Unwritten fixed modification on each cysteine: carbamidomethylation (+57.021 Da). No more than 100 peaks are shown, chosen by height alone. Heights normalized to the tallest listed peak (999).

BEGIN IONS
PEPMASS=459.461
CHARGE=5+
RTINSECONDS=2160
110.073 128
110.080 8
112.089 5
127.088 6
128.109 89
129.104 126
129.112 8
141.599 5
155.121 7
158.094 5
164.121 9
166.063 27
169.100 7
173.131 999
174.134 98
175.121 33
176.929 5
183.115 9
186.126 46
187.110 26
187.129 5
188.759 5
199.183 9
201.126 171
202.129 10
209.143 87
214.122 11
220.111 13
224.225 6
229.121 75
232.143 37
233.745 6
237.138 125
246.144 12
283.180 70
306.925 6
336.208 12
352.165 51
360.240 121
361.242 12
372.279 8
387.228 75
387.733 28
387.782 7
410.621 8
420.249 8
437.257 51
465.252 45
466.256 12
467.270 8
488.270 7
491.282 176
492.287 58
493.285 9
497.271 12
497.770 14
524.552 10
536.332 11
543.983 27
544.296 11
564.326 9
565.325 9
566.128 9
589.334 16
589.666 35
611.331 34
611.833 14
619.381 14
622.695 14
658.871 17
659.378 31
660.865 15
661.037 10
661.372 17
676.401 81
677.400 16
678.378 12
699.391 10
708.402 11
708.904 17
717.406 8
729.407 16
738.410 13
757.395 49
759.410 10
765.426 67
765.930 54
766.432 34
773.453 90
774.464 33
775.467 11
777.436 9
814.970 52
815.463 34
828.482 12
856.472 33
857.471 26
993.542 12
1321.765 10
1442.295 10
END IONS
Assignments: 175.121 is y1 +R, 232.143 is y2 +G, 360.240 is y3 +K, 491.282 is y4 +M, 246.144 is y4 2+, 619.381 is y5 +K, 676.401 is y6 +G, 773.453 is y7 +P, 387.228 is y7 2+, 658.871 is y13 2+, 708.402 is y14 2+ +V, 765.426 is y15 2+ +N, 814.970 is y16 2+ +V, 589.334 is y17 3+ +H, 201.126 is b2 +SI, 158.094 is y1-NH3, 659.378 is y6-NH3, 699.391 is y14-H2O 2+, 183.115 is b2-H2O, 173.131 is a2, 169.100 is int(SV-H2O), 186.126 is int(GK), 187.110 is int(SV), 209.143 is int(VH-CO), 214.122 is int(VN), 229.121 is int(LD), 237.138 is int(VH), 283.180 is int(PGK), 336.208 is int(VHV), 352.165 is int(DVH), 465.252 is int(LDVH), 110.073 is Imm-H, 112.089 is Imm-R-NH3, 174.134 is a2 iso1, 187.129 is int(GK) iso1, 202.129 is b2 iso1, 361.242 is y3 iso1, 387.733 is y7 2+ iso1, 466.256 is int(LDVH) iso1, 492.287 is y4 iso1, 677.400 is y6 iso1, 708.904 is y14 2+ iso1, 765.930 is y15 2+ iso1, 766.432 is y15 2+ iso2
Possible peptides:
1. SILDVHVNVGGRSSVPGKMKGR (prob. 0.99)
PTMs: none; Calculated mass: 2292.2485 Da; Intensity explained: 76%; Cleavages seen: 13 of 21; Organism: Homo sapiens; Neutral mass: 2292.269 Da; Stretches of unproven order: S1-I2, L3-V5, G10-V15

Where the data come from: Species sampled: Homo sapiens. The experiment used HCD for fragmentation.